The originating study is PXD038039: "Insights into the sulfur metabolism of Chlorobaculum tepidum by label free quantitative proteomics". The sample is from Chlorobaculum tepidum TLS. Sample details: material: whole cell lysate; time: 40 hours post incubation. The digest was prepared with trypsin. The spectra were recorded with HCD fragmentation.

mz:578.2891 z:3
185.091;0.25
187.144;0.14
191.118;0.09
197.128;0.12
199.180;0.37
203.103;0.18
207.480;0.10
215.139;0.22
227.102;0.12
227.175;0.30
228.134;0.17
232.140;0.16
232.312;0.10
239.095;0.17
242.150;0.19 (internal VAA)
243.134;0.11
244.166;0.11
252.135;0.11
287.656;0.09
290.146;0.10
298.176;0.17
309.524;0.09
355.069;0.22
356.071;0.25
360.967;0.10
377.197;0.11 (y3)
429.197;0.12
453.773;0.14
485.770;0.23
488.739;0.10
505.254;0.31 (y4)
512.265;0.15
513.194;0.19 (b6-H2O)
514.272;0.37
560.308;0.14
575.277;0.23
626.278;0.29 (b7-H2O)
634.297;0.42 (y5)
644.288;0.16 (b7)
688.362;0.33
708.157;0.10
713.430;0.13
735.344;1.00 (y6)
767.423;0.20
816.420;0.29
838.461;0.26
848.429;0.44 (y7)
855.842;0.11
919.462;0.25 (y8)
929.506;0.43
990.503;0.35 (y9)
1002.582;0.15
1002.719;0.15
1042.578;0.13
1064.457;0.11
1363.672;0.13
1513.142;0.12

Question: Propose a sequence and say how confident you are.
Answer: EAGSGELVAAITEQAMR
Match probability: 0.99

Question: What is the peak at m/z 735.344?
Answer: Peak at m/z 735.344, assigned y6: the last 6 residues (TEQAMR), charge 1+.